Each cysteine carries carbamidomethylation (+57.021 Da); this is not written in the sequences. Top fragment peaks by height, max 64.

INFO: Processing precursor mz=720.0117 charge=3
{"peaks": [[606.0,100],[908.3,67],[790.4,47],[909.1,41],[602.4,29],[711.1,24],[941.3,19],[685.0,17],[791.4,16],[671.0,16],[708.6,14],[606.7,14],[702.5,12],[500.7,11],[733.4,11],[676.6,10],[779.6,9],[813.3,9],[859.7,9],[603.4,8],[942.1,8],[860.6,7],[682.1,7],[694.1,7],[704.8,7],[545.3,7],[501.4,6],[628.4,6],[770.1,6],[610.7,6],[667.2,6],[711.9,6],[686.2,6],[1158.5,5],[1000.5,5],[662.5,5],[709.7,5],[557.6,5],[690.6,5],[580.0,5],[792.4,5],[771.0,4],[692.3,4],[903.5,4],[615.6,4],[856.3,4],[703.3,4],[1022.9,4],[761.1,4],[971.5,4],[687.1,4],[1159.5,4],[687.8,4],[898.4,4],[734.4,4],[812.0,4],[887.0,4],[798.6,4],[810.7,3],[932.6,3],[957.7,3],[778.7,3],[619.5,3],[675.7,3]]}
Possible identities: {"WKEEINEDNPLGMGGEIAR": "confident"}
Error: -1.3 ppm
Matched intensity: 26%
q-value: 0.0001
Order not fixed by the main ion series: W1-N9, G14-R19
What each peak is:
500.7  y10²⁺
602.4  y6
603.4  y6 M+1
671.0  y13-H2O²⁺
685.0  b11²⁺
733.4  y7
734.4  y7 M+1
790.4  y8
791.4  y8 M+1
903.5  y9
1000.5  y10
1158.5  b9
1159.5  b9 M+1

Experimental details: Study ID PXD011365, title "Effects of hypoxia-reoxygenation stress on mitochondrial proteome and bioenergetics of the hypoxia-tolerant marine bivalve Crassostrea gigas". Organism(s): Magallana gigas. The sample: material: gill mitochondria; extract: phosphoprotein-enriched mitochondrial proteins. The enzyme used for digestion was trypsin. Ion dissociation was performed by CID. Fragments were measured at unit resolution, so match them within 0.5 m/z.